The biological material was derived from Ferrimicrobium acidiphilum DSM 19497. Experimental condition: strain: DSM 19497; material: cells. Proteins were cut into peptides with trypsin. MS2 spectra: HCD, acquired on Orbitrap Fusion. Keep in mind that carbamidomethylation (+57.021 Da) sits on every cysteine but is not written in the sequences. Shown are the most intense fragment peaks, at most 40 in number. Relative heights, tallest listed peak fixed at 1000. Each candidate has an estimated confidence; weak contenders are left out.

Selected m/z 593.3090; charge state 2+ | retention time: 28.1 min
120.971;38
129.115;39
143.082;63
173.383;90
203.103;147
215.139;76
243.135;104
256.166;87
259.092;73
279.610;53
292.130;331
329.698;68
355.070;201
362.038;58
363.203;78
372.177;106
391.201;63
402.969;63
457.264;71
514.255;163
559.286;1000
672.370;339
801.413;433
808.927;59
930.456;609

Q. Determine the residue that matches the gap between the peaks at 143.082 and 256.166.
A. It works out to 113.084, which fits leucine or isoleucine (L/I) (residue mass 113.084).

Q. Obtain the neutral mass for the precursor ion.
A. 1184.603 Da = 2 × (m/z − 1.00728).

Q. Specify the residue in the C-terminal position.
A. Arginine, symbol R.

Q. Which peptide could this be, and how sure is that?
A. AAIEEIPQ(deam)TGR (confidence 95%)

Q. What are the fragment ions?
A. 129.115 = imm R, 143.082 = b2+, 215.139 = int IE-CO, 243.135 = int IE, 256.166 = b3+, 259.092 = int EE, 372.177 = int IEE, 514.255 = b5+, 559.286 = y5+, 672.370 = y6+, 801.413 = y7+, 930.456 = y8+